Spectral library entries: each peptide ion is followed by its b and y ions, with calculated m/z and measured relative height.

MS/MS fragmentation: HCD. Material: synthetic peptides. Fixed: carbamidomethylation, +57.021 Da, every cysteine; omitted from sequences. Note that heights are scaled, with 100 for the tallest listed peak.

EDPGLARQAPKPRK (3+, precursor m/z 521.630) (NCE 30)
717.420,5 "y13++"
708.889,2 "b13++"
659.907,100 "y12++"
625.414,10 "y5"
611.381,24 "y11++"
582.870,7 "y10++"
526.328,12 "y9++"
400.267,5 "y3"
313.211,5 "y5++"
245.077,10 "b2"

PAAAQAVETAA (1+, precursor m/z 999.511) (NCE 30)
910.463,9 "b10"
839.426,16 "b9"
738.378,33 "b8"
609.336,53 "b7"
510.267,100 "b6"
439.230,67 "b5"
311.171,52 "b4"
240.134,41 "b3"
169.097,14 "b2"

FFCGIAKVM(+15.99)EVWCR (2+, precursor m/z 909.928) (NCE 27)
1524.712,16 "y12"
1364.681,34 "y11"
1298.627,13 "b11"
1199.559,11 "b10"
1194.576,90 "y9"
1123.539,64 "y8"
995.444,74 "y7"
923.481,44 "b8"
896.375,40 "y6"
836.394,40 "y13++"
824.412,15 "b7"
762.860,100 "y12++"
749.340,15 "y5"
696.317,28 "b6"
682.844,27 "y11++"
654.334,14 "y10++"
625.280,40 "b5"
620.297,39 "y4"
521.229,40 "y3"
512.196,29 "b4"
455.175,32 "b3"
335.150,16 "y2"
295.144,20 "b2"
175.119,24 "y1"

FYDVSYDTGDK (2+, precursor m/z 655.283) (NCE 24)
1162.490,15 "y10"
999.427,100 "y9"
884.400,28 "y8"
785.331,62 "y7"
775.330,1 "b6"
698.299,30 "y6"
612.266,6 "b5"
581.749,4 "y10++"
535.236,11 "y5"
525.234,8 "b4"
426.166,50 "b3"
420.209,8 "y4"
319.161,3 "y3"
311.139,29 "b2"

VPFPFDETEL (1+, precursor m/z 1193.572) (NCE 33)
1094.504,22 "y9"
1062.478,10 "b9"
997.451,18 "y8"
933.435,7 "b8"
850.383,100 "y7"
832.388,43 "b7"
753.330,3 "y6"
703.345,25 "b6"
606.262,2 "y5"
441.250,17 "b4"
362.192,7 "y3"
344.197,29 "b3"
261.145,3 "y2"
197.128,50 "b2"

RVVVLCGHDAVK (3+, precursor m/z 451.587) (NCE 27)
899.440,9 "y8"
786.356,41 "y7"
784.450,10 "b7"
727.428,6 "b6"
626.326,38 "y6"
603.824,32 "b11++"
569.304,10 "y5"
567.398,46 "b5"
554.290,100 "b10++"
518.771,69 "b9++"
461.258,9 "b8++"
454.314,85 "b4"
450.224,11 "y8++"
432.245,12 "y4"
393.682,19 "y7++"
355.245,25 "b3"
317.218,7 "y3"
313.666,8 "y6++"
285.156,9 "y5++"
284.202,5 "b5++"
256.177,2 "b2"
246.181,3 "y2"
147.113,29 "y1"

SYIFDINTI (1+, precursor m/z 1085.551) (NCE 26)
954.457,37 "b8"
853.409,17 "b7"
739.366,57 "b6"
722.372,14 "y6"
626.282,100 "b5"
575.304,5 "y5"
511.255,19 "b4"
364.187,64 "b3"
347.193,9 "y3"
251.103,40 "b2"

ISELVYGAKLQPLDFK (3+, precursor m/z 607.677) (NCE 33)
1279.704,27 "y11"
1116.641,36 "y10"
1059.620,13 "y9"
988.583,20 "y8"
860.488,24 "y7"
854.469,68 "y15++"
810.953,15 "y14++"
747.404,10 "y6"
746.432,29 "y13++"
689.890,36 "y12++"
640.356,78 "y11++"
619.345,71 "y5"
558.824,26 "y10++"
494.795,9 "y8++"
443.250,17 "b4"
409.208,18 "y3"
330.166,78 "b3"
294.181,86 "y2"
201.123,57 "b2"
147.113,100 "y1"

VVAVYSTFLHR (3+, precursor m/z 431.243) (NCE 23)
1022.542,1 "y8"
923.473,21 "y7"
760.410,16 "y6"
673.378,8 "y5"
596.827,18 "y10++"
572.330,8 "y4"
547.293,100 "y9++"
511.775,15 "y8++"
462.240,41 "y7++"
425.262,6 "y3"
380.709,5 "y6++"
337.193,2 "y5++"
312.178,6 "y2"
286.669,1 "y4++"
270.181,7 "b3"
199.144,28 "b2"
175.119,4 "y1"

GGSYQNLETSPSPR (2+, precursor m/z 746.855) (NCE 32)
1128.564,30 "y10"
1000.506,58 "y9"
886.463,54 "y8"
773.379,100 "y7"
644.336,81 "y6"
543.289,45 "y5"
456.257,51 "y4"
365.146,10 "b4"
272.172,13 "y2"
202.082,11 "b3"

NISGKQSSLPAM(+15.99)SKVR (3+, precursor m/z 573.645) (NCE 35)
1219.646,4 "y11"
1091.588,8 "y10"
1004.556,6 "y9"
917.524,5 "y8"
915.489,6 "b9"
804.440,79 "y7"
802.405,15 "b8"
746.401,21 "y14++"
715.373,4 "b7"
707.387,22 "y6"
702.885,4 "y13++"
674.374,3 "y12++"
636.350,18 "y5"
628.341,4 "b6"
610.327,6 "y11++"
546.298,3 "y10++"
500.283,3 "b5"
489.314,21 "y4"
459.266,5 "y8++"
402.723,100 "y7++"
402.282,6 "y3"
401.706,1 "b8++"
372.188,2 "b4"
358.190,1 "b7++"
354.197,8 "y6++"
318.679,7 "y5++"
315.166,5 "b3"
274.187,6 "y2"
245.161,1 "y4++"
228.134,34 "b2"
175.119,13 "y1"

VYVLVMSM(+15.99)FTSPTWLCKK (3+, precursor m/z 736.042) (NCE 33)
1632.758,4 "y13"
1501.718,8 "y12"
1414.686,4 "y11"
1267.650,19 "y10"
1120.582,28 "y9"
1019.534,29 "y8"
972.493,10 "y16++"
932.502,39 "y7"
922.959,16 "y15++"
866.417,17 "y14++"
816.883,28 "y13++"
751.363,15 "y12++"
734.402,9 "y5"
707.846,7 "y11++"
634.329,4 "y10++"
574.360,2 "b5"
560.795,2 "y9++"
548.323,15 "y4"
510.271,2 "y8++"
475.292,8 "b4"
466.755,3 "y7++"
435.238,21 "y3"
362.207,31 "b3"
275.208,7 "y2"
263.139,100 "b2"
147.113,9 "y1"

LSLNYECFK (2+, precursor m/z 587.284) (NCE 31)
1060.477,67 "y8"
973.445,62 "y7"
860.361,100 "y6"
746.318,56 "y5"
583.254,34 "y4"
487.226,2 "y7++"
454.212,40 "y3"
430.684,2 "y6++"
428.250,2 "b4"
294.181,12 "y2"
201.123,46 "b2"
147.113,8 "y1"

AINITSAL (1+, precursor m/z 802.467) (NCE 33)
671.372,2 "b7"
600.335,4 "b6"
513.303,10 "b5"
412.255,14 "b4"
391.219,3 "y4"
299.171,100 "b3"
290.171,2 "y3"
203.139,4 "y2"
185.128,19 "b2"
132.102,1 "y1"